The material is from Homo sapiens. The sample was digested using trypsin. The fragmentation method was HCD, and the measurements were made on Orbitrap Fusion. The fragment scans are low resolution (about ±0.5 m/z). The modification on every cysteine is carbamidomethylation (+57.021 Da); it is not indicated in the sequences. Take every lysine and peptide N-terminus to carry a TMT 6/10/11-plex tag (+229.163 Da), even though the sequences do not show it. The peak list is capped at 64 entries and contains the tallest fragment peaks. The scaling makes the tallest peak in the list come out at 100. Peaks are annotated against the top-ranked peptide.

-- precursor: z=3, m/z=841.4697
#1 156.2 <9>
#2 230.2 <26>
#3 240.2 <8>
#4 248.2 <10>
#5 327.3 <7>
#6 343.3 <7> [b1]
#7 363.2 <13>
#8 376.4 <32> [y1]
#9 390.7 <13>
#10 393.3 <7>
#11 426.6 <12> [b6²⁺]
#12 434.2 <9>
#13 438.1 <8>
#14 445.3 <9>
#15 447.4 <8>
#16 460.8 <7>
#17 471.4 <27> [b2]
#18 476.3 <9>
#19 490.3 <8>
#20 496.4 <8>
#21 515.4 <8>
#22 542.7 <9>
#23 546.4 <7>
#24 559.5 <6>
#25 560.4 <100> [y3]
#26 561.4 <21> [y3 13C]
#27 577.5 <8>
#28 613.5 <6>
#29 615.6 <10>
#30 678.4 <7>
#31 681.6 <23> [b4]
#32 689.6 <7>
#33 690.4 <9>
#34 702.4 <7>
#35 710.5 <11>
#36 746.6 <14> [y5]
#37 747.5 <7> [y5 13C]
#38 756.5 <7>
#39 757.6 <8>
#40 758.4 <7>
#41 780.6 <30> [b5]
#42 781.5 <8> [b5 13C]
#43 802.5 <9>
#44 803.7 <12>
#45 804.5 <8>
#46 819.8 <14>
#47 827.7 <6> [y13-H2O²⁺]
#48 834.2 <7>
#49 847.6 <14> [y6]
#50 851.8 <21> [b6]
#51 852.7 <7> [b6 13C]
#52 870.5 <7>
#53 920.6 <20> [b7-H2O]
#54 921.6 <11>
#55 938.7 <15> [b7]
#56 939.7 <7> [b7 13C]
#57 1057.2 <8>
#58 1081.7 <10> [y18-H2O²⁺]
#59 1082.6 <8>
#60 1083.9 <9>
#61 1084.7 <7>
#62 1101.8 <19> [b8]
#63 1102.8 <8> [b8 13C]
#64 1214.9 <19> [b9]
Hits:
1) LQPLVASYLCSDVTSVPSK - high
Modifications: only the fixed ones
Error: +0.2 ppm
Share of listed intensity explained: 53%
Bond coverage: 12 of 18
Protein: KAT8 regulatory NSL complex subunit 1 (KANSL1, Q7Z3B3)
Protein's organism: Homo sapiens
Precursor neutral mass: 2521.387 Da